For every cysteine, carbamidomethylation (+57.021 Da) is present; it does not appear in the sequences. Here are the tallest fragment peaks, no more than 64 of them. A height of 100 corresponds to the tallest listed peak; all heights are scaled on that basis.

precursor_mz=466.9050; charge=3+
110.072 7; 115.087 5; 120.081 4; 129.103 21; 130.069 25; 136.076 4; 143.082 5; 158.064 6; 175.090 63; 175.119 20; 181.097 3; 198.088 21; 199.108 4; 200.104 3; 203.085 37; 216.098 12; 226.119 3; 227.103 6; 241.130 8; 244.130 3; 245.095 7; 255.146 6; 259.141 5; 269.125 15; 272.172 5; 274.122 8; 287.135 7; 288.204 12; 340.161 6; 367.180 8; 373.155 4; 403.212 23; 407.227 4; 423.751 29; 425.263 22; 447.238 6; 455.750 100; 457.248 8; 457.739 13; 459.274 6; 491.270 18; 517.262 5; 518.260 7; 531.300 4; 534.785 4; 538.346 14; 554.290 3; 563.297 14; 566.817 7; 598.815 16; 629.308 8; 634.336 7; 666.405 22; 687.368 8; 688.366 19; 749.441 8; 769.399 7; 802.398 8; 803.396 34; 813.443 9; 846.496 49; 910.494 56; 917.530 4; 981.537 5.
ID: MAAGSAPM(ox)QLHLR
Reliability: confident, 99%
Modified residues: oxidation on M8
Theoretical neutral mass: 1397.6908 Da
Matched intensity: 69%
Cleavages seen: 12 of 12
Protein match: Apolipoprotein M (APOM, O95445)
Protein positions: 73-85
Organism: Homo sapiens
Precursor neutral mass: 1397.693 Da
Fragment ions:
110.07: Imm-H
115.09: int. AA-CO
143.08: int. AA
175.09: a2
175.12: y1
198.09: int. AGS-H2O
200.10: int. AAG
203.09: b2
216.10: int. AGS
245.10: int. PM(ox)
274.12: b3
287.14: int. AAGS
288.20: y2
373.16: int. PM(ox)Q
407.23: y6^2+
423.75: y7-CH4SO^2+
425.26: y3
447.24: y7-NH3^2+
455.75: y7^2+
459.27: y8-CH4SO^2+
491.27: y8^2+
531.30: y10-CH4SO^2+
534.79: y9^2+
538.35: y4
554.29: y10-H2O^2+
563.30: y10^2+
566.82: y11-CH4SO^2+
598.82: y11^2+
634.34: y12^2+
666.41: y5
749.44: y6-CH4SO
813.44: y6
846.50: y7-CH4SO
910.49: y7
917.53: y8-CH4SO
981.54: y8

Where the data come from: Taxonomy: Homo sapiens. Fragmentation by HCD.